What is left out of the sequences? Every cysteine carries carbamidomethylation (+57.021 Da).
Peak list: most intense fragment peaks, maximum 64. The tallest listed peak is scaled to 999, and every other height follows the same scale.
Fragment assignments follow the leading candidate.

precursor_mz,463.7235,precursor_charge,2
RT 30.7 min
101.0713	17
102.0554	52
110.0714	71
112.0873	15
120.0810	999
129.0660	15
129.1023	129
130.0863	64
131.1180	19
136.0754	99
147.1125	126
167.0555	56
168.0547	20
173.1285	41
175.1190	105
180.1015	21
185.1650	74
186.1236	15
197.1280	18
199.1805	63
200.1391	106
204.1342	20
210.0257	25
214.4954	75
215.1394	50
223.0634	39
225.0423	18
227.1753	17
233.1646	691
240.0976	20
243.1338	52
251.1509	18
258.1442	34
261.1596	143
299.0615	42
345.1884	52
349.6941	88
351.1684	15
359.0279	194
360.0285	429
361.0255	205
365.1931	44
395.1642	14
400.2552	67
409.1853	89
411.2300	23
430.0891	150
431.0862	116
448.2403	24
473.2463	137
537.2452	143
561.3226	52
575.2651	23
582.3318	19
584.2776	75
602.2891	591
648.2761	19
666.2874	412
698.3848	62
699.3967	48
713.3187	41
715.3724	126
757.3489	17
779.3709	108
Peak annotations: 175.1190 y1 +R; 409.1853 y3 +SM(ox); 537.2452 y4 +Q; 666.2874 y5 +E; 779.3709 y6 +L; 261.1596 b2 +FL; 345.1884 y3-CH4SO; 473.2463 y4-CH4SO; 602.2891 y5-CH4SO; 648.2761 y5-H2O; 715.3724 y6-CH4SO; 233.1646 a2; 215.1394 LE-CO internal; 243.1338 LE internal; 101.0713 Q immonium; 102.0554 E immonium; 112.0873 R-NH3 immonium; 120.0810 F immonium
Best match: FLEQSM(ox)R
Probability: 98%
PTMs: oxidation on M6
Chemical formula: C39H63N11O13S
Theoretical neutral mass: 925.4328 Da
Mass error: -0.3 ppm
Explained intensity: 56%
Cleavages seen: 5 of 6
Protein: Rho guanine nucleotide exchange factor 17 (Arhgef17, Q80U35)
Precursor neutral mass: 925.432 Da

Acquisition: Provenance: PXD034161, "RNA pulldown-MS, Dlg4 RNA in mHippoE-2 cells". Species sampled: Mus musculus. Sample conditions: strain: mHippoE-2; material: hippocampal cell line lysate; extract: RNA pulldown, streptavidin-agarose, biotin elution. Proteins were proteolysed with trypsin. MS/MS acquired on Q Exactive HF.